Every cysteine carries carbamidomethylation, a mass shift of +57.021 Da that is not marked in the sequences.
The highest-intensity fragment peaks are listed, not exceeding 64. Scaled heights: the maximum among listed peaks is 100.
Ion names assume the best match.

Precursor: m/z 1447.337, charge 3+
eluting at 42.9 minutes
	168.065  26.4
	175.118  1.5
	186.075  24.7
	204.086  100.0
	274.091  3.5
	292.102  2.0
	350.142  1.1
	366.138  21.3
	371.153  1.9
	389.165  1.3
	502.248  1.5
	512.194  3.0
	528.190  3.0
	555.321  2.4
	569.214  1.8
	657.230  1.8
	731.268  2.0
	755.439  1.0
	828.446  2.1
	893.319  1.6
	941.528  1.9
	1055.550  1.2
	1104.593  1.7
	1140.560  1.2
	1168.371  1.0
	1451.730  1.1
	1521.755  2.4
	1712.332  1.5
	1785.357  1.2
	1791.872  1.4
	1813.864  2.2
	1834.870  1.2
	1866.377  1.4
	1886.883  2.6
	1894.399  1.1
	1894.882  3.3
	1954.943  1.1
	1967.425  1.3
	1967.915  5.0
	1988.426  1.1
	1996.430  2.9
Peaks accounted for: no assignments
Call: unassigned
Observed mass: 4338.989 Da

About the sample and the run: Digested with trypsin. Fragmented using HCD.